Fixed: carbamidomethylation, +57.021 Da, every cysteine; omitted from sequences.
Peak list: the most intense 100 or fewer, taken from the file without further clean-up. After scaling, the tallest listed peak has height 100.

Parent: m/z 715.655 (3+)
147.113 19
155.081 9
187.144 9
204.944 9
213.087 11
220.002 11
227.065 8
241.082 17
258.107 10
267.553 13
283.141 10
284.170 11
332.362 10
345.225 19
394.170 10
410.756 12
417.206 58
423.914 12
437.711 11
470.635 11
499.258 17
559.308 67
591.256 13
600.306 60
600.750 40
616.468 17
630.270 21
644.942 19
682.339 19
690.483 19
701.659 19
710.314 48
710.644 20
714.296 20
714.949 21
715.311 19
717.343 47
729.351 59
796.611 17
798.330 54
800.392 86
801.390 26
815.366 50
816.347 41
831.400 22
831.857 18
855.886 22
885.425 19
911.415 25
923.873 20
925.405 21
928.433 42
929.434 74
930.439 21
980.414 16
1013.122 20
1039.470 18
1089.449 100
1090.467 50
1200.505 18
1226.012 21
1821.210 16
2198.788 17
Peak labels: 147.113 is y1 +K; 284.170 is y2 +H; 499.258 is y5 +GGT; 600.306 is y6 +T; 729.351 is y7 +E; 800.392 is y8 +A; 929.434 is y9 +E; 1089.449 is y10 +C; 815.366 is b7; 928.433 is b8 +I; 1200.505 is y11-NH3; 600.750 is y11-NH3²⁺; 283.141 is b2-NH3; 798.330 is b7-NH3; 911.415 is b8-NH3; 1039.470 is b9-NH3; 258.107 is int QE; 801.390 is y8+i; 930.439 is y9+i
Suggested sequence: (+43.01)-KQEEGAEIQCEAETGGTHK (prob. 99%)
Calculated mass: 2143.9440 Da | Explained intensity: 45% | Protein: Transcription termination factor 2 (TTF2, Q9UNY4)

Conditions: The sample was sourced from Homo sapiens. Experimental condition: strain: NB4; material: cells; medium: RPMI-1640; method: label-free nanoLC-MS/MS, Q Exactive, Top10 HCD. Proteins were proteolysed with trypsin. For these spectra the fragmentation method was HCD.